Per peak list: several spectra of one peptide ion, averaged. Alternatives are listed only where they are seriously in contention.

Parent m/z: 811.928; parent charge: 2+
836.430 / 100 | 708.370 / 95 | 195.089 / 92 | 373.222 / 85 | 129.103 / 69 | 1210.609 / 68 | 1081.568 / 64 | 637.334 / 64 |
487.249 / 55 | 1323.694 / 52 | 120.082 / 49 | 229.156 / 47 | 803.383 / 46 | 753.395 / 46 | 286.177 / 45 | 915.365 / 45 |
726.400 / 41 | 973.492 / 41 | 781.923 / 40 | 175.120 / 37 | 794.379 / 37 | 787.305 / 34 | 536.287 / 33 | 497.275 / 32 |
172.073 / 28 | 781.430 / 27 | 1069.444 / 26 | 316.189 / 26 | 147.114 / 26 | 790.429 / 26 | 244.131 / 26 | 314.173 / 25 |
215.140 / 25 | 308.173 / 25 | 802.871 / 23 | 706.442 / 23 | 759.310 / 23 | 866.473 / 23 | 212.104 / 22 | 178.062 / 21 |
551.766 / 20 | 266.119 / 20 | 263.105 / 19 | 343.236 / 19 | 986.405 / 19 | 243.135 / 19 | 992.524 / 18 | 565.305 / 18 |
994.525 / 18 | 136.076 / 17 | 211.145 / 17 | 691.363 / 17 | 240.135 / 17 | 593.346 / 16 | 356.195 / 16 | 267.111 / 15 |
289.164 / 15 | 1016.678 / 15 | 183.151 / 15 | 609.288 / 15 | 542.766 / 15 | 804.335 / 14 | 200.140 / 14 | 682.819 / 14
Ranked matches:
* [Carbamyl]-QKLESQISTLYGGR [99%]
Theoretical neutral mass: 1621.8424 Da
Share of listed intensity explained: 20%
Bond coverage: 10 of 13
Source protein: ATP-dependent zinc metalloprotease FtsH (ftsH, P0AAI3)
Position in protein: 460-473
Order not shown by the fragments: S8-T9, L10-Y11
Peak identities: imm Y (136.076) | b1 (172.073) | y1 (175.120) | y3 (289.164) | y5 (565.305) | y13^2 (726.400) | y7 (753.395) | y8 (866.473) | y9 (994.525) | y10 (1081.568) | y11 (1210.609) | y12 (1323.694)

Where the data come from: This sample is of Escherichia coli origin. Fragmentation type: HCD.